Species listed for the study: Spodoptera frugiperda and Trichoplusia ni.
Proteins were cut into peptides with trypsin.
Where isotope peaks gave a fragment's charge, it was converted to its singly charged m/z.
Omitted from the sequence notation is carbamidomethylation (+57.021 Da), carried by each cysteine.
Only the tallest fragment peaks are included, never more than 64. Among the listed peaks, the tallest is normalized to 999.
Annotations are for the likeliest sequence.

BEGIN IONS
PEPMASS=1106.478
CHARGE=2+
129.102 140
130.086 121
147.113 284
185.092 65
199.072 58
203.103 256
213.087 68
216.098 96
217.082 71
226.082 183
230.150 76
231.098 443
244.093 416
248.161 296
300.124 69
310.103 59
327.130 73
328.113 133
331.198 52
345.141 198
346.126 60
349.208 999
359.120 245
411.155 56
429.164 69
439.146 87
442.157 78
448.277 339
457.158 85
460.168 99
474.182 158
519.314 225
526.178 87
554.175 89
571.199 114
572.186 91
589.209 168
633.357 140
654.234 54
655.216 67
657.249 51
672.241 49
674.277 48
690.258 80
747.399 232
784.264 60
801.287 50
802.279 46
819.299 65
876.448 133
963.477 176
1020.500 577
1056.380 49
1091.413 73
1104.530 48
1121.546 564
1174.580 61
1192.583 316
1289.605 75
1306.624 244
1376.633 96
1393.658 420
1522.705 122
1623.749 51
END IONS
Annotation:
147.113 y1 +K
248.161 y2 +T
349.208 y3 +T
448.277 y4 +V
519.314 y5 +A
633.357 y6 +N
747.399 y7 +N
876.448 y8 +E
963.477 y9 +S
1020.500 y10 +G
1121.546 y11 +T
1192.583 y12 +A
1306.624 y13 +N
1393.658 y14 +S
1522.705 y15 +E
1623.749 y16 +T
231.098 b2 +TE
345.141 b3 +N
474.182 b4 +E
589.209 b5 +D
690.258 b6 +T
819.299 b7 +E
1091.413 b10 +SNA
129.102 y1-H2O
130.086 y1-NH3
230.150 y2-H2O
331.198 y3-H2O
1174.580 y12-H2O
1289.605 y13-NH3
1376.633 y14-NH3
213.087 b2-H2O
327.130 b3-H2O
328.113 b3-NH3
457.158 b4-NH3
571.199 b5-H2O
572.186 b5-NH3
801.287 b7-H2O
802.279 b7-NH3
203.103 a2
199.072 int DT-H2O
216.098 int EN-CO
217.082 int DT
226.082 int EN-H2O
244.093 int EN
346.126 int EDT
359.120 int NED
460.168 int NEDT
Candidate: TENEDTESNATGSENNAVTTK
Confidence: confident, 99%
Modifications: none
Elemental formula: C85H138N26O43
Matched intensity: 89%
Backbone bonds with an ion: 19 of 20
Measured neutral mass: 2210.941 Da
Order taken from the database: T1-E2